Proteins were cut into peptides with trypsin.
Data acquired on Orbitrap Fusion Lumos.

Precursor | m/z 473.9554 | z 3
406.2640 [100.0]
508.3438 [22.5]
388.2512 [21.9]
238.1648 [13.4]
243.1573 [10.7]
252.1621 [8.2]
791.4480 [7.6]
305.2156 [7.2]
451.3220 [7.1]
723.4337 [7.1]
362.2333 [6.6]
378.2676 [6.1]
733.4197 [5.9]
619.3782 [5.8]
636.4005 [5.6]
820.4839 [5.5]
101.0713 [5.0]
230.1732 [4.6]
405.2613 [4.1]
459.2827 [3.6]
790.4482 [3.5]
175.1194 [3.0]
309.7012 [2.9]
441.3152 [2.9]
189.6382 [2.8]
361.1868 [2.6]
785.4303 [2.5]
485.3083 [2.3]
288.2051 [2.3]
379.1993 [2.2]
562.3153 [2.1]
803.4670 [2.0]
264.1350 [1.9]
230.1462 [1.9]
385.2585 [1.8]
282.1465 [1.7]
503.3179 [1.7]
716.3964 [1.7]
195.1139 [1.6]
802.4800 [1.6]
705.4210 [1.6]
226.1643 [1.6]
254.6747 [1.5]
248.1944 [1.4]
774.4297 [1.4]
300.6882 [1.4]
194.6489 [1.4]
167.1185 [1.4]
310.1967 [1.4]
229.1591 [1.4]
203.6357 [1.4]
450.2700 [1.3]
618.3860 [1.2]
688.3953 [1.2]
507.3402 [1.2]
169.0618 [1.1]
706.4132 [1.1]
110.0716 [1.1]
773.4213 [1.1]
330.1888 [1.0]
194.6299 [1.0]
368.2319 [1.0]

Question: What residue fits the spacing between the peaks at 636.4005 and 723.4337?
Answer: That is a gap of 87.0332, so it matches serine (S) (residue mass 87.0320).

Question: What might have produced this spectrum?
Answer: [TMTpro]-TPPPSQGK[TMTpro] (prob. 0.99)

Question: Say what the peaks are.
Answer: y1 at 451.3220 | y1^2 at 226.1643 | y2 at 508.3438 | y2^2 at 254.6747 | y3 at 636.4005 | y4 at 723.4337 | y5 at 820.4839 | b1 at 406.2640 | b2 at 503.3179 | y3-NH3 at 619.3782 | y4-H2O at 705.4210 | y4-NH3 at 706.4132 | y5-H2O at 802.4800 | y5-NH3 at 803.4670 | y6-H2O^2 at 450.2700 | b2-H2O at 485.3083 | a1 at 378.2676 | PP-CO internal at 167.1185 | PP internal at 195.1139 | PPS-H2O internal at 264.1350 | PPS internal at 282.1465 | PPPS internal at 379.1993 | imm Q at 101.0713 | cleaved tag at 305.2156